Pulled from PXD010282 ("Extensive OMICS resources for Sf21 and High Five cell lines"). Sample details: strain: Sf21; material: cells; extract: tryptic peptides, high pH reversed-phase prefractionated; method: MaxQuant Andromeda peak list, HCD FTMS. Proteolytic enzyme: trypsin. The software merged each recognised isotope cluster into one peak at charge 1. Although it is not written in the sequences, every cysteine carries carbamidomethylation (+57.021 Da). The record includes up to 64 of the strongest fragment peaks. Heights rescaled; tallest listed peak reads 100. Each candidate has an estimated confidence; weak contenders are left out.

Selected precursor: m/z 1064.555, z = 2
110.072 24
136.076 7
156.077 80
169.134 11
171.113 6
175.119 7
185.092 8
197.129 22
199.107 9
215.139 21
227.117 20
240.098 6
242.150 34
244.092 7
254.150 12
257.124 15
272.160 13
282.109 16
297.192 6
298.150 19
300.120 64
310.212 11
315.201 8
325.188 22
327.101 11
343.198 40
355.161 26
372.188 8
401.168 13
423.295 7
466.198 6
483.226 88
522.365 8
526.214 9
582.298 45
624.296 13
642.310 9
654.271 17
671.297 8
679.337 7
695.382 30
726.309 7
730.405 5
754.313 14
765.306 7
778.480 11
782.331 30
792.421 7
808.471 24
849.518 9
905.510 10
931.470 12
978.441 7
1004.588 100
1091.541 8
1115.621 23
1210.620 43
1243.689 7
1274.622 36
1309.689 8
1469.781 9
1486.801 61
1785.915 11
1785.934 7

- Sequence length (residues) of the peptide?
  A total of 21 residues.

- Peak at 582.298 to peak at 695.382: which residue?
  The observed gap, 113.084, agrees with the residue mass of leucine or isoleucine (L/I), 113.084.

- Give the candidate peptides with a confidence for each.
  AGLTPSDPEQQPVLIVGQAAH
Probability: 0.99

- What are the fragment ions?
  - 110.072: H immonium
- 156.077: y_1
- 169.134: int(PV-CO)
- 171.113: int(GL)
- 185.092: int(PS)
- 197.129: int(PV)
- 199.107: int(TP)
- 215.139: int(LT)
- 242.150: b_3
- 254.150: int(GLT-H2O)
- 257.124: int(QQ)
- 272.160: int(GLT)
- 282.109: int(PSD-H2O)
- 298.150: y_3
- 300.120: int(PSD)
- 310.212: int(PVL)
- 315.201: a_4
- 325.188: b_4-H2O
- 343.198: b_4
- 355.161: int(PEQ)
- 401.168: int(TPSD)
- 423.295: int(PVLI)
- 483.226: y_5
- 522.365: int(PVLIV)
- 526.214: int(PSDPE)
- 582.298: y_6
- 624.296: b_7-H2O
- 642.310: b_7
- 654.271: int(PSDPEQ)
- 679.337: int(PEQQPV)
- 695.382: y_7
- 808.471: y_8
- 1004.588: y_10
- 1115.621: y_11-NH3
- 1243.689: y_12-NH3
- 1469.781: y_14-NH3
- 1486.801: y_14
- 1785.915: y_17